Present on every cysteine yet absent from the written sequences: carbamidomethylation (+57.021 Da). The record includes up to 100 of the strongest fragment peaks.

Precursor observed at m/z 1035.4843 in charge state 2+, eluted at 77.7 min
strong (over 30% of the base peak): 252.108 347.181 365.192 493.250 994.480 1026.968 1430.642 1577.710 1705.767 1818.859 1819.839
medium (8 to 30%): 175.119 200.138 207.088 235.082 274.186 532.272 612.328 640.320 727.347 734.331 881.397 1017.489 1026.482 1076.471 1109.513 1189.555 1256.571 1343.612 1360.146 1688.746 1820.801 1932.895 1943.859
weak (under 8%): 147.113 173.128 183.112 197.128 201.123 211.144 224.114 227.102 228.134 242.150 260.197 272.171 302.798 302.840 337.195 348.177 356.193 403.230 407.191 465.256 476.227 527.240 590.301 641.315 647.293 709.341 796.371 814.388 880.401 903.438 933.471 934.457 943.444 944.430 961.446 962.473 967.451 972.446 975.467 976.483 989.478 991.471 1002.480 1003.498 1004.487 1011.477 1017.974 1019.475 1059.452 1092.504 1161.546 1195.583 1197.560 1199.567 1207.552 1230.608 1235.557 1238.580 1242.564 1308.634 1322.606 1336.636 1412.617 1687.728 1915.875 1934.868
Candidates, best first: {"HNIQFSSFDIFSDEEVR": 0.99}
Modified residues: none | Chemical formula: C92H132N24O31 | Bonds covered: 16 of 16 | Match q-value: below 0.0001 | From protein: Glutaredoxin-3 (Glrx3, Q9CQM9) | Position in protein: 174-190 | Organism: Mus musculus | Precursor neutral mass: 2068.954 Da | Order taken from the database: none
Ion assignments:
b2+ 252.108
b3+ 365.192
y13+ 1577.710
y12+ 1430.642
y15+ 1818.859
p-NH3++ 1026.968
b4+ 493.250
y8+ 994.480
b3-H2O+ 347.181
y14+ 1705.767
y11+ 1343.612
y7+ 881.397
y1+ 175.119
y4+ 532.272
p-H2O++ 1026.482
b5+ 640.320
y14-NH3+ 1688.746
y2+ 274.186
y16+ 1932.895
y9+ 1109.513
y10+ 1256.571
b9+ 1076.471
y6+ 734.331
b2-NH3+ 235.082
internal-NI-CO 200.138
b10+ 1189.555
a5+ 612.328
b6+ 727.347
internal-NI 228.134
y3+ 403.230
internal-NIQ 356.193
b6-H2O+ 709.341
b4-NH3+ 476.227
y5+ 647.293
b8+ 961.446
b7+ 814.388
b7-H2O+ 796.371
b8-H2O+ 943.444
b11+ 1336.636
a4+ 465.256
internal-IQ 242.150
a3+ 337.195
a2+ 224.114
y12-H2O+ 1412.617
a11+ 1308.634
b8-NH3+ 944.430
y8-H2O+ 976.483
y16-NH3+ 1915.875
b9-NH3+ 1059.452
y10-H2O+ 1238.580

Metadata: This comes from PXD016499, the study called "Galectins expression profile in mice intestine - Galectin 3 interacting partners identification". The sample was taken from Mus musculus. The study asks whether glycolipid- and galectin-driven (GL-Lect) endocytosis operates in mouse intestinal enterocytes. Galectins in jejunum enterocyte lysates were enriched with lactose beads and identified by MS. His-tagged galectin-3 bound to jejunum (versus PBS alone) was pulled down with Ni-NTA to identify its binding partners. Recorded for this sample: strain: C57BL/6; material: jejunum enterocytes. Protease for the digest: trypsin. Acquired with HCD fragmentation.